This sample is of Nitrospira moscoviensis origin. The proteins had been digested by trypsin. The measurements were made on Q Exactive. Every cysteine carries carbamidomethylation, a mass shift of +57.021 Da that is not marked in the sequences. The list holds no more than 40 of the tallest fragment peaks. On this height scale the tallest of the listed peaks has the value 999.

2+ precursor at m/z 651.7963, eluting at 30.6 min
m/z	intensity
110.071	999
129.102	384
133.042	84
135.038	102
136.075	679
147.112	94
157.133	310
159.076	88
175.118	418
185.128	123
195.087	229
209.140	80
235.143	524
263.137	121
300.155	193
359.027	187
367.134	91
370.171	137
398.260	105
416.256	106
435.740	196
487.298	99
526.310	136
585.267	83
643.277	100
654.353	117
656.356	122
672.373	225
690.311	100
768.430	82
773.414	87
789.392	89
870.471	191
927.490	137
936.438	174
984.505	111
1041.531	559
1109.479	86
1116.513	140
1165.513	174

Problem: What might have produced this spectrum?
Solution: {"HGGDFVMATPDR": "99%"}

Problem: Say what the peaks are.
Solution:
* 110.071 = imm. H
* 175.118 = y(1)+
* 195.087 = b(2)+
* 1165.513 = y(11)+
* 936.438 = y(8)+
* 370.171 = y(3)-NH3+
* 690.311 = y(6)+
* 643.277 = precursor-NH3++
* 367.134 = b(4)+
* 789.392 = y(7)+